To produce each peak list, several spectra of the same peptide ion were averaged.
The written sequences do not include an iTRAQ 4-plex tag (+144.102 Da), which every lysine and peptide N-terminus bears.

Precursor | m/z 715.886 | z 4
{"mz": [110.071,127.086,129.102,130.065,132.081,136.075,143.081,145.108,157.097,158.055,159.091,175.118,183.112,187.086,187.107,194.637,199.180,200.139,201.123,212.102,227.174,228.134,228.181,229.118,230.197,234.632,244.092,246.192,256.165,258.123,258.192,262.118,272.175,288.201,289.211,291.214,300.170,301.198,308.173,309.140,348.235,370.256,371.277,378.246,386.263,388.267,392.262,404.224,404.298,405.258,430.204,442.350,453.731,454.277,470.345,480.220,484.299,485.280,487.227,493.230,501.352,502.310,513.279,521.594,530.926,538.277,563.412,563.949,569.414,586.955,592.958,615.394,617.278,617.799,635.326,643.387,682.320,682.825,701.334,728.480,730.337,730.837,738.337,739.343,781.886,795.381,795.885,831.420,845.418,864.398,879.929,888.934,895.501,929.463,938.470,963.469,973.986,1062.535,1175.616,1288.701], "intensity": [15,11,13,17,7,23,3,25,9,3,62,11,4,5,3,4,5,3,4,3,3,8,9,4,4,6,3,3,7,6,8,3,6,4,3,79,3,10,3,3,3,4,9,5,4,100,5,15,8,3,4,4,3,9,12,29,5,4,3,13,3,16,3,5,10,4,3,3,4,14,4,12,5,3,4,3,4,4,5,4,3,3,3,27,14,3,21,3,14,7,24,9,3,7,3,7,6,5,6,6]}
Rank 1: YGDHSEEKENLVSVAWLLNPK
Confidence in the match: almost certain
Modifications: only the fixed ones
Explained intensity: 64%
What each peak is:
110.071	imm H
136.075	imm Y
145.108	tag ion
159.091	imm W
187.107	int. VS
194.637	y2(2+)
199.180	int. LL-CO
200.139	int. NL-CO
212.102	int. NP
227.174	int. LL
228.134	int. NL
244.092	int. EN
258.123	int. AW
272.175	int. WL-CO
291.214	y1
300.170	int. WL
308.173	b1
309.140	b4(2+)
370.256	y2-H2O
388.267	y2
480.220	b3
484.299	y3-H2O
485.280	y3-NH3
493.230	b10(3+)
502.310	y3
530.926	b11(3+)
563.949	b12(3+)
592.958	b13(3+)
615.394	y4
617.278	b4
617.799	b8(2+)
682.320	b9(2+)
682.825	b9(2+) M+1
728.480	y5
730.337	b10-H2O(2+)
730.837	b10-H2O(2+) M+1
739.343	b10(2+)
795.885	b11(2+)
845.418	b12(2+)
879.929	b13-H2O(2+)
888.934	b13(2+)
929.463	b14-H2O(2+)
938.470	b14(2+)
973.986	b15(2+)

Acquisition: The sample analysed here came from Plasmodium falciparum. MS2 fragmentation method: HCD.